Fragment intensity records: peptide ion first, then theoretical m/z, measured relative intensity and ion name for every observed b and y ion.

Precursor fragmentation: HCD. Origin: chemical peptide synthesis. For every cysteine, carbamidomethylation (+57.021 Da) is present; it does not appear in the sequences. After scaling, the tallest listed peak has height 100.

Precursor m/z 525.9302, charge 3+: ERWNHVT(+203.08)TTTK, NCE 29
147.113/25 [y1]
248.160/35 [y2]
286.151/8 [b2]
349.208/32 [y3]
362.170/100 [b5++]
411.704/36 [b6++]
450.256/26 [y4]
586.273/32 [b4]
723.332/62 [b5]
754.383/31 [y5]
822.401/35 [b6]
853.451/6 [y6]

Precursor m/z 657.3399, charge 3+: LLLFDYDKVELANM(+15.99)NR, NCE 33
175.119/5 [y1]
227.175/100 [b2]
289.162/6 [y2]
311.142/2 [y5++]
340.259/10 [b3]
436.197/4 [y3]
545.787/11 [y9++]
550.240/20 [y4]
602.355/1 [b5]
603.301/8 [y10++]
621.277/39 [y5]
684.832/21 [y11++]
734.361/27 [y6]
742.346/27 [y12++]
815.880/46 [y13++]
841.429/12 [b14++]
863.404/55 [y7]
872.422/56 [y14++]
880.445/2 [b7]
928.964/9 [y15++]
962.472/29 [y8]
1090.567/8 [y9]
1107.609/2 [b9]
1205.594/6 [y10]
1236.651/3 [b10]
1368.658/2 [y11]
1483.685/2 [y12]

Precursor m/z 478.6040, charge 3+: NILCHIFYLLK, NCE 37
147.113/100 [y1]
228.134/20 [b2]
260.197/75 [y2]
341.218/2 [b3]
373.281/34 [y3]
467.281/45 [y7++]
536.344/42 [y4]
547.297/38 [y8++]
603.839/8 [y9++]
638.308/1 [b5]
683.413/64 [y5]
751.392/1 [b6]
796.497/41 [y6]
933.556/26 [y7]
1093.586/5 [y8]

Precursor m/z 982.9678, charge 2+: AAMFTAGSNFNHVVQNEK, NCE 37
143.081/29 [b2]
147.113/28 [y1]
274.122/96 [b3]
276.155/24 [y2]
390.198/66 [y3]
518.257/47 [y4]
522.238/9 [b5]
617.325/100 [y5]
686.834/6 [y12++]
716.394/58 [y6]
722.352/7 [y13++]
772.876/6 [y14++]
853.453/52 [y7]
967.496/24 [y8]
1114.564/19 [y9]
1228.607/8 [y10]
1249.542/26 [b12]
1315.639/20 [y11]
1348.610/10 [b13]
1372.660/56 [y12]
1443.698/43 [y13]
1544.745/35 [y14]

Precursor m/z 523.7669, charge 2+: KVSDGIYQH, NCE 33
156.077/100 [y1]
228.171/7 [b2]
284.135/12 [y2]
430.230/7 [b4]
447.199/13 [y3]
600.335/6 [b6]
617.304/16 [y5]
732.331/5 [y6]
763.398/6 [b7]
819.363/38 [y7]
891.457/9 [b8]
918.432/12 [y8]

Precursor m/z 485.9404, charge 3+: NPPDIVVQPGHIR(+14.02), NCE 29
189.135/9 [y1]
212.103/6 [b2]
220.142/3 [y3++]
297.180/22 [y5++]
302.219/3 [y2]
361.209/3 [y6++]
410.743/2 [y7++]
439.278/6 [y3]
460.277/7 [y8++]
496.299/10 [y4]
516.819/3 [y9++]
537.267/5 [b5]
574.333/7 [y10++]
593.352/100 [y5]
622.859/22 [y11++]
636.335/13 [b6]
671.385/3 [y12++]
721.410/21 [y6]
735.404/3 [b7]
820.479/17 [y7]
919.547/9 [y8]

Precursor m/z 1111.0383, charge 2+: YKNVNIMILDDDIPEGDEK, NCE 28
276.155/13 [y2]
292.166/14 [b2]
391.182/1 [y3]
406.208/9 [b3]
448.204/11 [y4]
505.277/11 [b4]
577.246/1 [y5]
619.320/8 [b5]
674.299/100 [y6]
732.404/32 [b6]
787.383/24 [y7]
863.444/17 [b7]
902.410/10 [y8]
965.459/1 [y17++]
973.464/1 [b17++]
976.528/27 [b8]
1017.437/15 [y9]
1029.507/5 [y18++]
1037.985/2 [b18++]
1089.613/15 [b9]
1132.464/20 [y10]
1204.639/10 [b10]
1245.548/34 [y11]
1319.666/2 [b11]
1358.632/21 [y12]
1434.693/11 [b12]
1489.673/29 [y13]
1547.777/25 [b13]
1602.757/6 [y14]
1716.800/6 [y15]
1929.911/2 [y17]

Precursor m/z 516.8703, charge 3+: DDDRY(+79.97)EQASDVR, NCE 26
175.119/10 [y1]
231.061/23 [b2]
238.627/4 [y4++]
274.187/91 [y2]
373.113/4 [b5++]
389.214/19 [y3]
437.634/35 [b6++]
476.246/100 [y4]
501.664/41 [b7++]
537.182/13 [b8++]
547.283/90 [y5]
602.261/4 [y9++]
659.775/42 [y10++]
675.342/27 [y6]
745.219/17 [b5]
874.261/43 [b6]
1002.320/17 [b7]
1073.357/2 [b8]

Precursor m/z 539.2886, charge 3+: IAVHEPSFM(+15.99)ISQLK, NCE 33
147.113/18 [y1]
185.128/24 [b2]
260.197/24 [y2]
275.653/1 [b5++]
284.197/2 [b3]
294.689/2 [y5++]
324.179/2 [b6++]
367.695/4 [b7++]
368.207/6 [y6++]
388.255/9 [y3]
421.256/17 [b4]
441.229/3 [b8++]
441.741/10 [y7++]
475.287/89 [y4]
514.747/9 [b9++]
533.784/5 [y9++]
550.298/55 [b5]
588.372/100 [y5]
614.805/1 [b11++]
647.351/5 [b6]
666.834/12 [y11++]
716.369/32 [y12++]
734.383/36 [b7]
735.407/55 [y6]
751.887/14 [y13++]
881.452/38 [b8]
882.475/23 [y7]
969.507/5 [y8]
1028.487/12 [b9]
1066.560/28 [y9]
1195.603/6 [y10]

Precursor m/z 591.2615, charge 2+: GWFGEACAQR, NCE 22
175.119/9 [y1]
244.108/93 [b2]
303.178/5 [y2]
374.215/8 [y3]
391.176/21 [b3]
448.198/9 [b4]
469.711/94 [y8++]
534.245/22 [y4]
562.751/5 [y9++]
577.241/9 [b5]
605.282/39 [y5]
648.278/6 [b6]
734.325/18 [y6]
791.346/100 [y7]
808.308/2 [b7]
879.345/2 [b8]
938.415/78 [y8]
1007.404/2 [b9]

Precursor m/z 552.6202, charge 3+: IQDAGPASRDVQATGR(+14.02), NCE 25
242.150/12 [b2]
357.177/4 [b3]
428.214/2 [b4]
502.268/1 [y9++]
546.299/1 [y5]
586.313/11 [y11++]
614.823/20 [y12++]
650.342/19 [y13++]
707.855/100 [y14++]
771.885/15 [y15++]

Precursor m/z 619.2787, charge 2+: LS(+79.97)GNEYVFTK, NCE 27
147.113/42 [y1]
248.160/59 [y2]
281.090/24 [b2]
395.229/100 [y3]
450.727/6 [y7++]
494.297/56 [y4]
657.361/68 [y5]
786.403/41 [y6]
900.446/29 [y7]
957.468/66 [y8]
1124.466/42 [y9]